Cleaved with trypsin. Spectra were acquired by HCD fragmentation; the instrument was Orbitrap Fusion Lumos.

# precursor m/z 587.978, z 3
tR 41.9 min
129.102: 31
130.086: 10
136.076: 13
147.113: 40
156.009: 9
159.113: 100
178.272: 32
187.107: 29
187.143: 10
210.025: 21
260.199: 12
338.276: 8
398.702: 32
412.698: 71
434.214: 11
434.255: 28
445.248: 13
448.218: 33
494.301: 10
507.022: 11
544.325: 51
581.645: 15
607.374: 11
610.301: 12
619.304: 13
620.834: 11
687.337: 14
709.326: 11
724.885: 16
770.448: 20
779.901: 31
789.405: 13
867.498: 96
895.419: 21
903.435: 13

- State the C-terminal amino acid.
  Residue: lysine (K).

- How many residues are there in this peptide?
  Residues: 15.

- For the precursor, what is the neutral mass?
  The m/z less the proton mass (1.00728), all multiplied by 3, is 1760.912 Da.

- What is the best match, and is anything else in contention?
  SVQKEDHAPYLAYLK, 99%

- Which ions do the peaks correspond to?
  129.10 = y1-H2O | 130.09 = y1-NH3 | 136.08 = imm(Y) | 147.11 = y1 | 159.11 = a2 | 187.11 = b2 | 260.20 = y2 | 412.70 = b7 2+ | 434.26 = y7 2+ | 445.25 = int. APYL | 448.22 = b8 2+ | 494.30 = y4 | 607.37 = y5 | 687.34 = b6 | 770.45 = y6 | 779.90 = y13-NH3 2+ | 867.50 = y7 | 895.42 = b8

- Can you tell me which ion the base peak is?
  The m/z 159.113 peak is a2, meaning the first 2 residues (SV), charge 1+, minus CO.

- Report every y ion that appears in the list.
  y1, y2, y4, y5, y6 and y7.

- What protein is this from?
  Probable inactive serine protease 37 (Prss37, Q9DAA4), residues 20 to 34.